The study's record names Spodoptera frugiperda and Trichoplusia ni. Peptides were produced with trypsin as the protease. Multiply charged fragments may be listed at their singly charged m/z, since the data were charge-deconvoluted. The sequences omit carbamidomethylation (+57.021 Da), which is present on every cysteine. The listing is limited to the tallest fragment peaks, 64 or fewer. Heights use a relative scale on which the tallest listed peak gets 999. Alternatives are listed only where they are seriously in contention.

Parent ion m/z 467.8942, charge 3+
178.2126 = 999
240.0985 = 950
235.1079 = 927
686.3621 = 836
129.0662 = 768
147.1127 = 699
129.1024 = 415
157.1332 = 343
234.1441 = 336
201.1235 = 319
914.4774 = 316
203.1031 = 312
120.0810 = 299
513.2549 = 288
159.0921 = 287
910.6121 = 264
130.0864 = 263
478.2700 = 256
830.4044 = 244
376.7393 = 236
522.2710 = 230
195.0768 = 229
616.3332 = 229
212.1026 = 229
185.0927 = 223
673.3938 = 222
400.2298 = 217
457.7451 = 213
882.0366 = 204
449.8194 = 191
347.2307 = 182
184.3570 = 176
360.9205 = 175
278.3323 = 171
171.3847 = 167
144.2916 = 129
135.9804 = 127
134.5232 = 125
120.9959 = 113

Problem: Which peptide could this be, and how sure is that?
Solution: EQTEDLAHMLSK
Estimated confidence: very strong

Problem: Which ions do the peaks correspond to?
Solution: 129.1024 is y(1)-H2O | 130.0864 is y(1)-NH3 | 147.1127 is y(1) | 234.1441 is y(2) | 240.0985 is b(2)-H2O | 347.2307 is y(3) | 400.2298 is y(7)^2+ | 457.7451 is y(8)^2+ | 478.2700 is y(4) | 513.2549 is y(9)-H2O^2+ | 522.2710 is y(9)^2+ | 686.3621 is y(6) | 914.4774 is y(8)

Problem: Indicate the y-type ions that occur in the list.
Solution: y1, y2, y3, y4, y6, y7, y8 and y9.

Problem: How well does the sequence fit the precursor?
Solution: Theory gives m/z 467.8941; the error is then +0.1 ppm.